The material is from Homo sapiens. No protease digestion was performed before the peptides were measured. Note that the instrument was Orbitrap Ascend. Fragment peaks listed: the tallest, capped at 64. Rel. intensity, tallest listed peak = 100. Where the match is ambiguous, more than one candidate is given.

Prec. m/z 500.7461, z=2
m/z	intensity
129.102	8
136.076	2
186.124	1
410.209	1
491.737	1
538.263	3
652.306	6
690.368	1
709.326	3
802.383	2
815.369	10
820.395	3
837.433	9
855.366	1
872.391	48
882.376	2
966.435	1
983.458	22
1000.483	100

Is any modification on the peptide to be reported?
No, nothing to report.

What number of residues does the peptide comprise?
The peptide is 8 residues long.

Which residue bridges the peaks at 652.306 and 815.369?
The spacing of 163.063 matches tyrosine (Y), whose residue mass is 163.063.

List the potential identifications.
KGYNAREY, 0.99

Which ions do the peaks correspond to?
538.263: y4
652.306: y5
815.369: y6
872.391: y7
186.124: b2
690.368: b6
410.209: b7++
855.366: y7-NH3
802.383: b7-NH3
491.737: precursor-H2O++
1000.483: precursor
136.076: imm(Y)

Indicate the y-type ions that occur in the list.
y4, y5, y6 and y7.